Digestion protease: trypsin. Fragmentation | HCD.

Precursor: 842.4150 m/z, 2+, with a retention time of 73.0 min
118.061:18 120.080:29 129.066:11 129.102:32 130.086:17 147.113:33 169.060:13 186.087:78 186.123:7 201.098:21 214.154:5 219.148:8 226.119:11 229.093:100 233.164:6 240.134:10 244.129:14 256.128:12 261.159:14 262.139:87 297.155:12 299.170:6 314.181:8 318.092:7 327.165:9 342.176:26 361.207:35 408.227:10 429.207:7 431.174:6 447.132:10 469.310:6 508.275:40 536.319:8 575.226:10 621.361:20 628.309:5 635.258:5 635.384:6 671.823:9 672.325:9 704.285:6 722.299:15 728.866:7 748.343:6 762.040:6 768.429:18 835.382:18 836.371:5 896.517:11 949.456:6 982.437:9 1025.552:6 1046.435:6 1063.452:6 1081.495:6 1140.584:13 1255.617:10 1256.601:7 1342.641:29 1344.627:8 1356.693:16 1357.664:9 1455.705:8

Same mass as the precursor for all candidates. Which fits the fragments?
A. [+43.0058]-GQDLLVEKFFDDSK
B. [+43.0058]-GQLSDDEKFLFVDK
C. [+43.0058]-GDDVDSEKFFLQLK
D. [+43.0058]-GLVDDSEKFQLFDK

Final answer: B, [+43.0058]-GQLSDDEKFLFVDK.

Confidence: 0.99
Labelled peaks: {"b2": 229.093, "y2": 262.139, "y4": 508.275, "y3": 361.207, "y1": 147.113, "y1-18": 129.102, "y11": 1342.641, "immonium F": 120.080, "b3": 342.176, "a2": 201.098, "y5": 621.361, "y6": 768.429, "y1-17": 130.086, "internal-FL": 261.159, "y2-18": 244.129, "y9": 1140.584, "y7": 896.517, "internal-FLF": 408.227, "y10": 1255.617, "internal-SDDE": 447.132, "y11(2+) iso1": 672.325, "y11(2+)": 671.823, "a3": 314.181, "internal-KFLF": 536.319, "internal-SDD": 318.092, "b4": 429.207, "internal-FL-28": 233.164, "y8": 1025.552, "b9-17": 1046.435, "internal-LSDD": 431.174, "b9": 1063.452, "y10(2+)": 628.309}